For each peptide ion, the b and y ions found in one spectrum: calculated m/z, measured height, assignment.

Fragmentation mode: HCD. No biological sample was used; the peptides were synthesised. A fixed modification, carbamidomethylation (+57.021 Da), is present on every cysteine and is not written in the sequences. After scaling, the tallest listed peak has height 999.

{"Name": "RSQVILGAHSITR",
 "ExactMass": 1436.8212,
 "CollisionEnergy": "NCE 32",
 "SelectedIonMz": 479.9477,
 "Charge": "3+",
 "mz_values": [175.119, 186.603, 236.137, 276.167, 292.679, 307.174, 342.693, 371.204, 372.199, 377.732, 389.251, 427.746, 471.267, 476.283, 481.780, 484.288, 525.296, 581.838, 584.352, 613.342, 632.362, 641.367, 684.379, 697.436, 741.400, 754.457, 825.494, 854.484, 962.553, 967.568, 1049.585],
 "intensity_values": [520, 42, 107, 158, 89, 534, 83, 247, 200, 100, 101, 100, 999, 547, 132, 104, 83, 25, 401, 311, 480, 116, 78, 54, 472, 256, 340, 237, 10, 17, 9],
 "annotation": ["y1+", "b3++", "b4++", "y2+", "b5++", "y5++", "y6++", "y7++", "b3+", "b7++", "y3+", "y8++", "b4+", "y4+", "b9++", "y9++", "b10++", "b11++", "b5+", "y5+", "b12++", "y12++", "y6+", "b6+", "y7+", "b7+", "b8+", "y8+", "b9+", "y9+", "b10+"]}

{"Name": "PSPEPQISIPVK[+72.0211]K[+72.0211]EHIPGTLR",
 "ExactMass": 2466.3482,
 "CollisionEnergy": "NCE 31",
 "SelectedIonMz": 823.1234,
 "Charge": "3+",
 "mz_values": [175.119, 185.092, 272.166, 288.203, 411.187, 508.240, 543.325, 561.817, 636.299, 656.409, 661.875, 749.383, 759.936, 773.430, 793.468, 816.478, 859.994, 916.536, 922.510, 980.565, 1029.091, 1040.060, 1046.552, 1090.583, 1142.139, 1518.864],
 "intensity_values": [999, 749, 338, 481, 282, 113, 564, 66, 73, 59, 197, 65, 527, 12, 138, 176, 195, 425, 138, 50, 686, 119, 29, 106, 60, 552],
 "annotation": ["y1+", "b2+", "y5++", "y2+", "b4+", "b5+", "y5+", "y9++", "b6+", "y6+", "y10++", "b7+", "y12++", "b13++", "y7+", "y13++", "y14++", "y15++", "y8+", "y16++", "y17++", "b18++", "b10+", "b19++", "y19++", "y12+"]}

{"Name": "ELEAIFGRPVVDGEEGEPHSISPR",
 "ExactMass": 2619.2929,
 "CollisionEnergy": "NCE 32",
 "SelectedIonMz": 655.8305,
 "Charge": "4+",
 "mz_values": [175.119, 243.134, 272.172, 308.163, 348.693, 359.204, 372.177, 397.219, 443.214, 472.288, 490.251, 554.773, 556.298, 559.320, 606.343, 639.985, 647.805, 689.008, 696.379, 726.703, 750.382, 793.432, 852.913, 959.474, 979.496, 1033.009, 1108.538, 1131.556, 1409.629],
 "intensity_values": [36, 249, 80, 22, 116, 229, 152, 882, 148, 59, 344, 215, 117, 504, 170, 957, 403, 931, 175, 278, 309, 999, 684, 46, 92, 145, 32, 67, 32],
 "annotation": ["y1+", "b2+", "y2+", "y8+++", "y6++", "y3+", "b3+", "y7++", "b4+", "y4+", "y9++", "y10++", "b5+", "y5+", "b11++", "y18+++", "y12++", "y19+++", "y6+", "y20+++", "y21+++", "y7+", "y16++", "y18++", "y9+", "y19++", "y10+", "b21++", "y13+"]}

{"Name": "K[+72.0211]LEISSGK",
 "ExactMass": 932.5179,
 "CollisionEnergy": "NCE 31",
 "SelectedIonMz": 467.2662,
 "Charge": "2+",
 "mz_values": [147.113, 204.134, 291.166, 314.207, 365.703, 378.198, 394.213, 443.250, 491.282, 556.334, 620.325, 643.366, 730.398, 733.409, 787.420],
 "intensity_values": [87, 145, 177, 256, 6, 359, 4, 228, 277, 17, 999, 9, 5, 392, 3],
 "annotation": ["y1+", "y2+", "y3+", "b2+", "b6++", "y4+", "b7++", "b3+", "y5+", "b4+", "y6+", "b5+", "b6+", "y7+", "b7+"]}

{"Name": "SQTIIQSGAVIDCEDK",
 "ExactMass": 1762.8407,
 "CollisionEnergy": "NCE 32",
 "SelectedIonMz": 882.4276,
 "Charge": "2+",
 "mz_values": [147.113, 216.098, 317.146, 391.182, 430.230, 543.314, 547.245, 551.213, 666.240, 779.324, 949.430, 1093.483, 1098.615, 1221.542, 1334.626, 1447.710, 1548.757],
 "intensity_values": [999, 621, 557, 373, 355, 255, 318, 192, 466, 444, 19, 385, 51, 292, 260, 431, 230],
 "annotation": ["y1+", "b2+", "b3+", "y3+", "b4+", "b5+", "y10++", "y4+", "y5+", "y6+", "y8+", "y10+", "b11+", "y11+", "y12+", "y13+", "y14+"]}

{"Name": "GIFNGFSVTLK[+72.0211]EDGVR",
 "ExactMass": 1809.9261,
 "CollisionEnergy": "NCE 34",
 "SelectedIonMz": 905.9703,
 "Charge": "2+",
 "mz_values": [171.113, 175.119, 274.187, 318.181, 331.209, 446.236, 489.246, 575.278, 588.317, 775.394, 822.414, 888.479, 989.526, 1088.595, 1175.627, 1322.695, 1379.717],
 "intensity_values": [156, 380, 43, 49, 654, 146, 15, 190, 14, 357, 12, 296, 999, 360, 745, 294, 216],
 "annotation": ["b2+", "y1+", "y2+", "b3+", "y3+", "y4+", "b5+", "y5+", "y10++", "y6+", "b8+", "y7+", "y8+", "y9+", "y10+", "y11+", "y12+"]}

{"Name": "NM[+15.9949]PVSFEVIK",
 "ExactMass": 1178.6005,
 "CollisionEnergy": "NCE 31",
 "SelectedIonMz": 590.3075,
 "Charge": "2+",
 "mz_values": [147.113, 260.197, 262.086, 359.138, 359.265, 458.207, 459.768, 488.308, 533.286, 545.239, 635.376, 692.307, 722.408, 821.477, 918.529],
 "intensity_values": [409, 274, 833, 18, 109, 13, 138, 82, 89, 4, 75, 13, 301, 58, 999],
 "annotation": ["y1+", "y2+", "b2+", "b3+", "y3+", "b4+", "y8++", "y4+", "y9++", "b5+", "y5+", "b6+", "y6+", "y7+", "y8+"]}

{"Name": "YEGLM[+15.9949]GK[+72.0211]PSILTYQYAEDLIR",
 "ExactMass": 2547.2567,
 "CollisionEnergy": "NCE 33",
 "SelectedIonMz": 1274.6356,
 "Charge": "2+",
 "mz_values": [175.119, 288.203, 293.113, 350.135, 401.287, 463.219, 516.314, 716.394, 867.392, 879.457, 1007.516, 1170.579, 1271.627, 1384.711, 1681.880],
 "intensity_values": [358, 80, 74, 172, 283, 89, 161, 69, 72, 388, 99, 203, 204, 173, 999],
 "annotation": ["y1+", "y2+", "b2+", "b3+", "y3+", "b4+", "y4+", "y6+", "b7+", "y7+", "y8+", "y9+", "y10+", "y11+", "y14+"]}

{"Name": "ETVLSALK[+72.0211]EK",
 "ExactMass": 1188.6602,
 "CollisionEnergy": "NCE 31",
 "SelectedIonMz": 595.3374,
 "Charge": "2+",
 "mz_values": [147.113, 231.098, 276.155, 330.166, 476.271, 522.285, 589.356, 601.319, 660.393, 714.403, 747.425, 860.509, 959.577],
 "intensity_values": [397, 211, 76, 194, 237, 44, 324, 67, 405, 31, 999, 475, 150],
 "annotation": ["y1+", "b2+", "y2+", "b3+", "y3+", "b9++", "y4+", "b6+", "y5+", "b7+", "y6+", "y7+", "y8+"]}

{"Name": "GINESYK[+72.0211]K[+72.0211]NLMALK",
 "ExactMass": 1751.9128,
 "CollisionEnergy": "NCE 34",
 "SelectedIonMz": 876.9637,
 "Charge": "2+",
 "mz_values": [147.113, 171.113, 260.197, 285.156, 331.234, 462.274, 575.359, 689.401, 889.518, 1089.634, 1252.697, 1339.729, 1468.772],
 "intensity_values": [767, 562, 575, 502, 715, 456, 288, 567, 999, 658, 765, 762, 214],
 "annotation": ["y1+", "b2+", "y2+", "b3+", "y3+", "y4+", "y5+", "y6+", "y7+", "y8+", "y9+", "y10+", "y11+"]}

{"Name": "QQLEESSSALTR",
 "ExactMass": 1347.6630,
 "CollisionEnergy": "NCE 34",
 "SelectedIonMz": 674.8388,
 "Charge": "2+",
 "mz_values": [175.119, 257.124, 276.167, 370.208, 389.251, 460.288, 547.320, 634.352, 721.384, 850.427, 979.469, 1092.553, 1220.612],
 "intensity_values": [917, 274, 111, 120, 90, 128, 188, 349, 861, 957, 999, 994, 73],
 "annotation": ["y1+", "b2+", "y2+", "b3+", "y3+", "y4+", "y5+", "y6+", "y7+", "y8+", "y9+", "y10+", "y11+"]}